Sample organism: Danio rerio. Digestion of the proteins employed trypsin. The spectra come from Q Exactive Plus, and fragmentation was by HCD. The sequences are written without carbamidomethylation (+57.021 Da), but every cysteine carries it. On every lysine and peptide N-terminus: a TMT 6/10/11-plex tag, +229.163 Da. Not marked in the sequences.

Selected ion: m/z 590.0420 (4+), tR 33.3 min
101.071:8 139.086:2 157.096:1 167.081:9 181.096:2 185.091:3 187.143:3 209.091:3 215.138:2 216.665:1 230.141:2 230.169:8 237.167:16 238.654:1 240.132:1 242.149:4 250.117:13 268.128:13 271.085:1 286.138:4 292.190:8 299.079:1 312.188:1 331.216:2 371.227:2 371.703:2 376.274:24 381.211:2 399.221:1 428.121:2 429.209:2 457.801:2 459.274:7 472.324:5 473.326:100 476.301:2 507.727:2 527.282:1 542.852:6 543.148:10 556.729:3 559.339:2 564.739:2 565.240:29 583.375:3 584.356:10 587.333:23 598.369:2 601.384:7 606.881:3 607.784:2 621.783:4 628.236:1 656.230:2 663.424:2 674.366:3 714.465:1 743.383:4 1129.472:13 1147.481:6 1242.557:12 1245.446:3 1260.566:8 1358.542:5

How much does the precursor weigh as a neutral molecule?
M = (m/z − 1.00728) × 4 = 2356.139 Da.

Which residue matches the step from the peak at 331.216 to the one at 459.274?
That is a gap of 128.058, so it matches glutamine (Q) (residue mass 128.059).

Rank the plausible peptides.
TQQSS(ph)CEDLPSTIQPK
Conf.: 0.95
Next best: TQQS(ph)SCEDLPSTIQPK (0.05)

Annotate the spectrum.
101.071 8 immonium Q
139.086 2 ?
157.096 1 int PS-CO
167.081 9 int PS-H2O
181.096 2 ?
185.091 3 int PS
187.143 3 int TI-CO
209.091 3 ?
215.138 2 int TI
216.665 1 ?
230.141 2 ?
230.169 8 whole tag
237.167 16 y2^2
238.654 1 ?
240.132 1 ?
242.149 4 int IQ
250.117 13 ?
268.128 13 int PST-H2O
271.085 1 ?
286.138 4 int PST
292.190 8 ?
299.079 1 ?
312.188 1 ?
331.216 2 b1
371.227 2 ?
371.703 2 ?
376.274 24 y1
381.211 2 ?
399.221 1 int LPST
428.121 2 ?
429.209 2 ?
457.801 2 ?
459.274 7 b2
472.324 5 ?
473.326 100 y2
476.301 2 ?
507.727 2 ?
527.282 1 int PSTIQ
542.852 6 ?
543.148 10 ?
556.729 3 ?
559.339 2 a3
564.739 2 ?
565.240 29 ?
583.375 3 y3-H2O
584.356 10 y3-NH3
587.333 23 b3
598.369 2 ?
601.384 7 y3
606.881 3 ?
607.784 2 ?
621.783 4 ?
628.236 1 ?
656.230 2 ?
663.424 2 ?
674.366 3 b4
714.465 1 y4
743.383 4 b5-H3PO4
1129.472 13 ?
1147.481 6 b8-H3PO4
1242.557 12 ?
1245.446 3 ?
1260.566 8 b9-H3PO4
1358.542 5 b9

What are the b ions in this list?
b1, b2, b3, b4 and b9.